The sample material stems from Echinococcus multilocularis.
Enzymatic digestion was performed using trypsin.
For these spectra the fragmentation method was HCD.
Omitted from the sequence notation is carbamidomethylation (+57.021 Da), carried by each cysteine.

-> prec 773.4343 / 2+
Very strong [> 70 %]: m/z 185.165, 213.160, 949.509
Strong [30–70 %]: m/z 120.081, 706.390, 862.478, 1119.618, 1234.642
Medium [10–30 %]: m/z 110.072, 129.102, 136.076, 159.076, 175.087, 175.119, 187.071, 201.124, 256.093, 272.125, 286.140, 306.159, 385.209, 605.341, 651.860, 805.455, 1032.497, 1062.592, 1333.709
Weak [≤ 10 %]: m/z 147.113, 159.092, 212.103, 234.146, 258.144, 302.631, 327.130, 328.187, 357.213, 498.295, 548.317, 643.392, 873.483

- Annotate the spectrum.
  y9 at 949.509 | b2 at 213.160 | a2 at 185.165 | y8 at 862.478 | y12 at 1234.642 | y6 at 706.390 | y11 at 1119.618 | y1 at 175.119 | y5 at 605.341 | y13 at 1333.709 | int(LVDG) at 385.209 | int(DGL) at 286.140 | int(TG) at 159.076 | Imm-Y at 136.076 | int(VDG) at 272.125 | y7 at 805.455 | y10 at 1062.592 | int(LS) at 201.124 | y4 at 548.317 | int(LSGV) at 357.213 | int(GLS) at 258.144 | int(LVD) at 328.187

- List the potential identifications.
  VLVDGLSGVTGPYIR - firm